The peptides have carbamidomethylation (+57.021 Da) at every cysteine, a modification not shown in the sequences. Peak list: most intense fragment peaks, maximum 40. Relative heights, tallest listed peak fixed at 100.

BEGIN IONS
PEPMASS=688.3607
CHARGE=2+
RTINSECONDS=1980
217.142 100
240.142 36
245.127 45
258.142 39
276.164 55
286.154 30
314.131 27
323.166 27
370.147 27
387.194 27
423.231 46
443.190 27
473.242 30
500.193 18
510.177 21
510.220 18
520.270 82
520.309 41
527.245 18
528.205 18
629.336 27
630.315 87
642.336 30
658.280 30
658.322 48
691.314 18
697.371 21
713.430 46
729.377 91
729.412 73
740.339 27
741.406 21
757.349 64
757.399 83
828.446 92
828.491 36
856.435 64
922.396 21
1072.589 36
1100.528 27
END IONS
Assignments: 276.164 (y2), 423.231 (y3), 520.270 (y4), 658.322 (b6), 757.399 (b7), 856.435 (b8), 258.142 (y2-H2O), 370.147 (b3-NH3), 527.245 (b5-H2O), 528.205 (b5-NH3), 740.339 (b7-NH3), 387.194 (int DGTL), 473.242 (int VPFE)
Match: DRDGTLVVPFEK (0.90)
PTMs: none
Mass error: -5.4 ppm
Explained intensity: 34%
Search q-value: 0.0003
Observed mass: 1374.707 Da

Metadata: Sample details: organism: Helicobacter pylori. Digestion enzyme: trypsin.